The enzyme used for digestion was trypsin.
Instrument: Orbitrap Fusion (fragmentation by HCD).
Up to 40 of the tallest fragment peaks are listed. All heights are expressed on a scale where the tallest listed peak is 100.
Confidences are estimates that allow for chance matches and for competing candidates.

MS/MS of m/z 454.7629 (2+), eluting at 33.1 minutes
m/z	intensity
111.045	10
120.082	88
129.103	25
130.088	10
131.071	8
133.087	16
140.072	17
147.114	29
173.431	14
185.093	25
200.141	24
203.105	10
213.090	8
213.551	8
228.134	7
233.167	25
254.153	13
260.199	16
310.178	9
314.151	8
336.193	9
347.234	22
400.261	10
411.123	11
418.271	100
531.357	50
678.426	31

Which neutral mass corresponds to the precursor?
First m/z − 1.00728, then × 2: 907.511 Da.

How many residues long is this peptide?
8 amino acid residues.

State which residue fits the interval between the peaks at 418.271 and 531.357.
It works out to 113.086, which fits leucine or isoleucine (L/I) (residue mass 113.084).

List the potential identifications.
ETFIASLK
Estimated probability: 99%

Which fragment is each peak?
120.08: imm F, 129.10: y1-H2O, 130.09: y1-NH3, 147.11: y1, 203.11: a2, 213.09: b2-H2O, 260.20: y2, 347.23: y3, 400.26: y4-H2O, 418.27: y4, 531.36: y5, 678.43: y6

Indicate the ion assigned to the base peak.
m/z 418.271 is assigned as y4, that is, the last 4 residues (ASLK), charge 1+.

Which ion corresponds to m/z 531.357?
It is y5 at m/z 531.357: the last 5 residues (IASLK), charge 1+.

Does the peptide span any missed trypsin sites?
Count: 0.

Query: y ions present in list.
y1, y2, y3, y4, y5 and y6.